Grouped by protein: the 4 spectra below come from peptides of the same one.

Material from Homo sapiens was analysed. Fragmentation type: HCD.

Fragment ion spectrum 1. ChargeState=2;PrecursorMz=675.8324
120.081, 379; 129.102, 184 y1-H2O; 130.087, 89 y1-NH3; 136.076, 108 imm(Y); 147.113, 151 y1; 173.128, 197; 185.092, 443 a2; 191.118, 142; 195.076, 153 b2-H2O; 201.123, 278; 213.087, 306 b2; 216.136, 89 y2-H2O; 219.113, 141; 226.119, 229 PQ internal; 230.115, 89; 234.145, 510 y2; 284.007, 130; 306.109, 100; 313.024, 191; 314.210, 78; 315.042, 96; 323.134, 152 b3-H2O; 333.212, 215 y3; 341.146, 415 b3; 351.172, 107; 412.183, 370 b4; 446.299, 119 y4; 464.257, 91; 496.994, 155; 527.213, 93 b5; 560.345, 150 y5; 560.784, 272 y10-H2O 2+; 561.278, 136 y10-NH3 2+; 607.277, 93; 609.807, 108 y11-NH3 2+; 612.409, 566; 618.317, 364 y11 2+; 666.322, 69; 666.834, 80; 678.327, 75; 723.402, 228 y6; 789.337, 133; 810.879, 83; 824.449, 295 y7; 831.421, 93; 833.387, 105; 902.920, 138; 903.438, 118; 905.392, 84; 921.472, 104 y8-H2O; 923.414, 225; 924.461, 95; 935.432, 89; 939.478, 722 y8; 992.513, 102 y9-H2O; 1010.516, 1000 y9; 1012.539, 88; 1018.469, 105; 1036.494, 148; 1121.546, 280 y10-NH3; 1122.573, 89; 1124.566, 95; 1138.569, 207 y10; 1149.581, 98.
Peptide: DPQADTYNLVSK [high, 99%]

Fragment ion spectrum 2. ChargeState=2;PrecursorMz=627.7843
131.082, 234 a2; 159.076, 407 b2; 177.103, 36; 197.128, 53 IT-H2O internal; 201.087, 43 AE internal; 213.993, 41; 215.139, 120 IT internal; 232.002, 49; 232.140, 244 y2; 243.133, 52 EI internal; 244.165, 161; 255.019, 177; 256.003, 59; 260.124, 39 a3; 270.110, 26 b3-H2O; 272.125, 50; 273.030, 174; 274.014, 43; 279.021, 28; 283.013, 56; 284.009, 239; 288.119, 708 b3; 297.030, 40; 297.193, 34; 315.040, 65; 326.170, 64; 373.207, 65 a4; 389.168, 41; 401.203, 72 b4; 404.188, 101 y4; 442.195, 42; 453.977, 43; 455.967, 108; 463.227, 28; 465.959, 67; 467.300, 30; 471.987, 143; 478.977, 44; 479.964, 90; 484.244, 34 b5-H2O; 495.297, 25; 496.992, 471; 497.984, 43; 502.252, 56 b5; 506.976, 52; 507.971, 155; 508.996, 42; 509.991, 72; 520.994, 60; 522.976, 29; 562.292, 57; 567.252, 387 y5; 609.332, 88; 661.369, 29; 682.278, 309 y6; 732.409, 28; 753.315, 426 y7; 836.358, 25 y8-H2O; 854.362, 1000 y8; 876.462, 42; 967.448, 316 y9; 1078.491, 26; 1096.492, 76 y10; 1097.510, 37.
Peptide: SAEITADYGDGR [high, 99%]

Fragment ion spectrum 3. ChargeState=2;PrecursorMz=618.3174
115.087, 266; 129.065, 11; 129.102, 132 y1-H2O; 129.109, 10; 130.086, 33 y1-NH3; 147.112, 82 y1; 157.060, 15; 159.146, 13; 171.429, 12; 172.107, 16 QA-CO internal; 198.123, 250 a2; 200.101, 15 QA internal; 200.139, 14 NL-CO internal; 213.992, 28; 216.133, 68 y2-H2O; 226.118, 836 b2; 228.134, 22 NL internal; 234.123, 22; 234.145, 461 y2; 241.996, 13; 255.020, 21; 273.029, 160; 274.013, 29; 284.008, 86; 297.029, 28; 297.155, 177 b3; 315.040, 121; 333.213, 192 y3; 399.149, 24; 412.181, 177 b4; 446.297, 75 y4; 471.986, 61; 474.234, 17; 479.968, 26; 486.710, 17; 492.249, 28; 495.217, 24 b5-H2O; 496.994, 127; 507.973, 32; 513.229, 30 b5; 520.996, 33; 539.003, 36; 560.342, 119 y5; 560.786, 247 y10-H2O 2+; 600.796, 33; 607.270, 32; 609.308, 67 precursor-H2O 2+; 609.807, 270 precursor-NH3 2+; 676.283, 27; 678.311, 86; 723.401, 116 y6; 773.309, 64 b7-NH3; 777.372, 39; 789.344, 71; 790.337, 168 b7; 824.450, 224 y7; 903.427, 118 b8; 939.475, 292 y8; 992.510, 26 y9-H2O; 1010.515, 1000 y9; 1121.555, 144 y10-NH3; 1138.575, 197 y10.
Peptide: PQADTYNLVSK [high, 99%]

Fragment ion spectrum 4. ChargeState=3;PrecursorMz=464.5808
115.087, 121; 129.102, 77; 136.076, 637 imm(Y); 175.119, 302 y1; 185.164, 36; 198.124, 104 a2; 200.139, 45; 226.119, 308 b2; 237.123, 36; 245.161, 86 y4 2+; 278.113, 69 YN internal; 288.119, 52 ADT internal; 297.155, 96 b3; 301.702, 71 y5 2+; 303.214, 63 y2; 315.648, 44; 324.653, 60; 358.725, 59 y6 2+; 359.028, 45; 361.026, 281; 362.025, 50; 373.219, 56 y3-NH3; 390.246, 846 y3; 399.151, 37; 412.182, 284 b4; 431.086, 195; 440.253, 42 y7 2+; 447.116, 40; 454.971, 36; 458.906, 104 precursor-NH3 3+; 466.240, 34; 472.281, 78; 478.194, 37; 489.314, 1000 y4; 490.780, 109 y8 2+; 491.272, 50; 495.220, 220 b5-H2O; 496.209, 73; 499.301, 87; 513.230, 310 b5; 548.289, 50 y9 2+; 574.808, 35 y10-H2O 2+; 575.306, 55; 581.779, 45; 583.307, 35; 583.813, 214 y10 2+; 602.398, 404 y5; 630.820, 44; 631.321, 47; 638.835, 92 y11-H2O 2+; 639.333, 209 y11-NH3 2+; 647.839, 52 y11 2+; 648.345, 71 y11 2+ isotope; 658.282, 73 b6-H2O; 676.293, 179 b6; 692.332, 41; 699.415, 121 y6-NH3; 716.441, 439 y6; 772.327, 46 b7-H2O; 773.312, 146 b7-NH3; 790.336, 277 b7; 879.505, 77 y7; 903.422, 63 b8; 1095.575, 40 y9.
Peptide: PQADTYNLVSKR [high, 99%]

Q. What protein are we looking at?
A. Melanoma-associated antigen E2 (MAGEE2, Q8TD90).

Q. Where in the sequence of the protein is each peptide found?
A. SAEITADYGDGR (12-23), DPQADTYNLVSK (148-159), PQADTYNLVSK (149-159), PQADTYNLVSKR (149-160).

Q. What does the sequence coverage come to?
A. 25 of 523 residues; coverage 5%.